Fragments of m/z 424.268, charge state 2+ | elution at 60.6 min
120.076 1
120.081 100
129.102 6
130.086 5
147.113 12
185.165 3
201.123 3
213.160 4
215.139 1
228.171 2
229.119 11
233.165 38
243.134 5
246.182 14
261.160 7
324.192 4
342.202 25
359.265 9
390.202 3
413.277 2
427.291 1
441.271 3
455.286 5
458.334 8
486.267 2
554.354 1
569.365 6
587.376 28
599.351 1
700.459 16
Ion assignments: 147.113: y1 +K; 246.182: y2 +V; 359.265: y3 +L; 458.334: y4 +V; 587.376: y5 +E; 700.459: y6 +L; 261.160: b2 +FL; 390.202: b3 +E; 129.102: y1-H2O; 130.086: y1-NH3; 228.171: y2-H2O; 569.365: y5-H2O; 233.165: a2; 185.165: int(VL-CO); 201.123: int(EV-CO); 213.160: int(VL); 215.139: int(LE-CO); 229.119: int(EV); 243.134: int(LE); 324.192: int(LEV-H2O); 342.202: int(LEV); 441.271: int(EVLV); 455.286: int(LEVL); 120.081: imm. F
Best candidate: FLEVLVK
Probability: 99%
Modifications: none
Monoisotopic mass: 846.5215 Da
Explained intensity: 97%
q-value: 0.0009
Observed mass: 846.521 Da

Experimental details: Organism: Dehalobacter restrictus. Proteolysis was carried out with trypsin. The measurements used Orbitrap Exploris 480 as the mass spectrometer and HCD for fragmentation.